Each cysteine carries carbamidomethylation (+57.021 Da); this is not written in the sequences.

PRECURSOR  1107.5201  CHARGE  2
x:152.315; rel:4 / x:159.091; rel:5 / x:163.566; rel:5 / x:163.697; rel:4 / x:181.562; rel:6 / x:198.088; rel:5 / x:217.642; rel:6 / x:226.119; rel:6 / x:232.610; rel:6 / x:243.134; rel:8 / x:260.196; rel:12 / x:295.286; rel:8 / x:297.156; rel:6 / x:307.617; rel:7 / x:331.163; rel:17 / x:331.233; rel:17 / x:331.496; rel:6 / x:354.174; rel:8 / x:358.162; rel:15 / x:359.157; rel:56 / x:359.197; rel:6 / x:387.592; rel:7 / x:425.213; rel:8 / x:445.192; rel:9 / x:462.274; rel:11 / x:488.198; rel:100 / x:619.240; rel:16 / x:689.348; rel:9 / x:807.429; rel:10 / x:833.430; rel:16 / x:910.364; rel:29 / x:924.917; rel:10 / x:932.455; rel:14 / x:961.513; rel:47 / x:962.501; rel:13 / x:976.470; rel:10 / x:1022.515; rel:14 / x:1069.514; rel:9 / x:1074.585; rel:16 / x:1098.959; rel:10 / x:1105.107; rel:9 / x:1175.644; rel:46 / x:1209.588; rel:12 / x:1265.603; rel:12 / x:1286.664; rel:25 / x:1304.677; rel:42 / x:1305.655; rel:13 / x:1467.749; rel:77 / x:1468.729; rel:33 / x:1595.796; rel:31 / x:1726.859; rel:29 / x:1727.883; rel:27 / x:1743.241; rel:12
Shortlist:
1. [Carbamyl]-SDLEMQYETLQEELMALK, 99%
Mass error: +1.1 ppm | Backbone bonds with an ion: 11 of 17 | Taxon: Homo sapiens | Stretches of unproven order: S1-L3, Q11-L14, L17-K18
Annotated peaks:
y2 +LK: 260.196
y3 +A: 331.233
y4 +M: 462.274
y8: 961.513
y9 +L: 1074.585
y10 +T: 1175.644
y11 +E: 1304.677
y12 +Y: 1467.749
y13 +Q: 1595.796
y14 +M: 1726.859
b3 +[Carbamyl]-SDL: 359.157
b4 +E: 488.198
b5 +M: 619.240
b7 +QY: 910.364
y11-H2O: 1286.664
y16-NH3++: 976.470
a3: 331.163
int(LE): 243.134
int(DLE): 358.162

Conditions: Origin (species): Homo sapiens. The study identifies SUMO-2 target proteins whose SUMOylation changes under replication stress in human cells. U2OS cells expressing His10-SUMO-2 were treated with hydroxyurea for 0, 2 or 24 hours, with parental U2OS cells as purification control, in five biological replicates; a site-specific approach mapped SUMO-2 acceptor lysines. Sample details: strain: U2OS; extract: His10-SUMO-2 conjugate purification (denaturing). The digesting enzyme was trypsin. Fragmentation mode: HCD.